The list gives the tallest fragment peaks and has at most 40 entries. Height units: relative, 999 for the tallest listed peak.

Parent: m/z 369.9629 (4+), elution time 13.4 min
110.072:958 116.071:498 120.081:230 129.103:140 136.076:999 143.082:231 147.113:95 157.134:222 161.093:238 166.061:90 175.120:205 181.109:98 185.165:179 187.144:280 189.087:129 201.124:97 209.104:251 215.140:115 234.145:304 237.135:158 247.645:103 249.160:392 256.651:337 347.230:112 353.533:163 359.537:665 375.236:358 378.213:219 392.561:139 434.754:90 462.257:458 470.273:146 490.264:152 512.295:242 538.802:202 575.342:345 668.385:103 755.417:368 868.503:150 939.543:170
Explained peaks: 175.120 y1, 375.236 y3, 512.295 y4, 256.651 y4++, 668.385 y6, 755.417 y7, 378.213 y7++, 868.503 y8, 434.754 y8++, 939.543 y9, 470.273 y9++, 538.802 y10++, 359.537 y10+++, 392.561 y11+++, 189.087 b2, 247.645 y4-H2O++, 161.093 a2, 181.109 internal HA-CO, 187.144 internal TL-CO, 201.124 internal IS, 209.104 internal HA, 215.140 internal TL, 237.135 internal VH, 110.072 immonium H
Rank 1: STLVHAISGVHTVR (0.99)
Elemental formula: C64H109N21O19
Monoisotopic mass: 1475.8209 Da
Explained intensity: 56%
Cleavages seen: 10 of 13
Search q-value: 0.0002
Protein match: protein-synthesizing GTPase (PF3D7_1410600, Q8ILY9)
Position in protein: 49-62
Organism: Plasmodium falciparum
Neutral mass: 1475.822 Da
Order not shown by the fragments: S1-T2, G9-V10, T12-V13

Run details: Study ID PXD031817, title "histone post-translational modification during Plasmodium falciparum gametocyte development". Organism of origin: Plasmodium falciparum 3D7. Conditions of this sample: strain: 3D7; material: gametocytes; extract: acid-extracted histones, in-gel digest. Protease for the digest: trypsin. The measurements were made on Q Exactive Plus.